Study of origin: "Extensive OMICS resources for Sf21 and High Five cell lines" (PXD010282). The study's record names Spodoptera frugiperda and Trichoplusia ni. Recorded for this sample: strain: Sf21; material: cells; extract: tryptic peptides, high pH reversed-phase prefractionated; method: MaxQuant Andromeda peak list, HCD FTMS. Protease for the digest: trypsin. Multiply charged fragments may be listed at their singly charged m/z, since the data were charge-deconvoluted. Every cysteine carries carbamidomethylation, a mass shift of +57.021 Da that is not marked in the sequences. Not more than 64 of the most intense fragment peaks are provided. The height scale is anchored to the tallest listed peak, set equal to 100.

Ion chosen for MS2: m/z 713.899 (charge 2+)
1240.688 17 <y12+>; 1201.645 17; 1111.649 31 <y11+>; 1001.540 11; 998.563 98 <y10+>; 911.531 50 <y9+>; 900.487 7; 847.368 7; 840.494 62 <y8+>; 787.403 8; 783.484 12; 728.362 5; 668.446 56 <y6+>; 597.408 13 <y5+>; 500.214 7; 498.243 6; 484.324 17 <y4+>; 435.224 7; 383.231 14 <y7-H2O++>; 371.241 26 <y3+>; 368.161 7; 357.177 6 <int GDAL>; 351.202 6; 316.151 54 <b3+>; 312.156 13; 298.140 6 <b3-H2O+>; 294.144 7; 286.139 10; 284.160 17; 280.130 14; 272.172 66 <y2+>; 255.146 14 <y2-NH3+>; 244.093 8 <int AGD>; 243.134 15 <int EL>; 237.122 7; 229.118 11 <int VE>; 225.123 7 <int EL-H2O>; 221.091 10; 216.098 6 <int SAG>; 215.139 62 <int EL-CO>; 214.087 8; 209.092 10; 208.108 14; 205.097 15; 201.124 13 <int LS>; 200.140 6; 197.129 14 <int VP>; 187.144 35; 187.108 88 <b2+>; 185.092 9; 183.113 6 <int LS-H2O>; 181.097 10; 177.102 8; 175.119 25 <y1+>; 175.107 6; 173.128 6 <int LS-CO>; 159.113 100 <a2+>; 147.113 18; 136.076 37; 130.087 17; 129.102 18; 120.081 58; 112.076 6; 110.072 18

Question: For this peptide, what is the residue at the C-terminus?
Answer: R (arginine).

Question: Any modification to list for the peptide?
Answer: Modifications to report: none.

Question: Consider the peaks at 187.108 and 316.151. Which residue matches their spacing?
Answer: They sit 129.043 apart, and that matches glutamate (E) (residue mass 129.043).

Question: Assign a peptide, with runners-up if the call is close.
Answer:
* SVELSAGDALLVPR | 99%

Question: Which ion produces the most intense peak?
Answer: Ion: a2+. m/z: 159.113. Corresponds to the first 2 residues (SV), charge 1+, minus CO.

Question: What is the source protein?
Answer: HSPB1-associated protein 1 homolog (LOC118275701, A0A9R0EQN4, Spodoptera frugiperda), residues 202 to 215 (other genes whose proteins hold it: 1).

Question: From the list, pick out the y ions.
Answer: y1, y2, y3, y4, y5, y6, y8, y9, y10, y11 and y12.